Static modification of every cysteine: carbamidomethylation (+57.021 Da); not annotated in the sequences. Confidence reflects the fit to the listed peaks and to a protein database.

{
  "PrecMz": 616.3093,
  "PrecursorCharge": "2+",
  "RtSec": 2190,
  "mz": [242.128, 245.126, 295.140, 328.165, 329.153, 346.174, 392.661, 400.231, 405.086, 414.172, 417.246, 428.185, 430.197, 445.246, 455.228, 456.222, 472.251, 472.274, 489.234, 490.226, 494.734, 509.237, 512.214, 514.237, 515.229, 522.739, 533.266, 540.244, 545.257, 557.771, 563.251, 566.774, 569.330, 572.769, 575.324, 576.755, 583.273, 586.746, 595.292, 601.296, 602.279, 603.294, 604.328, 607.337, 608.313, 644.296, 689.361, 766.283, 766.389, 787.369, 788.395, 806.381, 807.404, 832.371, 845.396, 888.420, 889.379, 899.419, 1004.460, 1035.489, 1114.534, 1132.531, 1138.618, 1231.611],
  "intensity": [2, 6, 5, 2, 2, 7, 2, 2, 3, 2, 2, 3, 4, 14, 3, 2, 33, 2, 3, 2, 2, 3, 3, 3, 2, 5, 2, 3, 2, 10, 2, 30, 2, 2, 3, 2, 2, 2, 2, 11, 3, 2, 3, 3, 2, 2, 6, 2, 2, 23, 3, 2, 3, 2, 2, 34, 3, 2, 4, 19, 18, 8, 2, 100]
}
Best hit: VPFTWEPAER
Confidence in the match: 0.99
Modifications: none; Elemental formula: C58H82N14O16; Calculated monoisotopic mass: 1230.6033 Da; Error: +0.6 ppm; Matched intensity: 73%; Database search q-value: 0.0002; Neutral mass: 1230.604 Da; Residues whose order the peaks leave open: P7-R10
Fragment matches: y4 at 472.251, y5 at 601.296, y6 at 787.369, y7 at 888.420, y8 at 1035.489, y9 at 1132.531, y9²⁺ at 566.774, b4 at 445.246, y4-NH3 at 455.228, y8-H2O²⁺ at 509.237, y9-H2O at 1114.534, y9-H2O²⁺ at 557.771, precursor at 1231.611, internal PF at 245.126, internal PFT-H2O at 328.165, internal PFT at 346.174

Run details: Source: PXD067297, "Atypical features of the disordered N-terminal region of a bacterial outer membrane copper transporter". Taxonomy: Caulobacter vibrioides NA1000. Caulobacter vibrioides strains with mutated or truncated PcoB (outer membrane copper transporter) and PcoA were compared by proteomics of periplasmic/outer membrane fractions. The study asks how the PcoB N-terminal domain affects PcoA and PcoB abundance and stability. Recorded for this sample: strain: NA1000; medium: PYE. Proteolytic enzyme: trypsin. Source instrument: timsTOF Pro.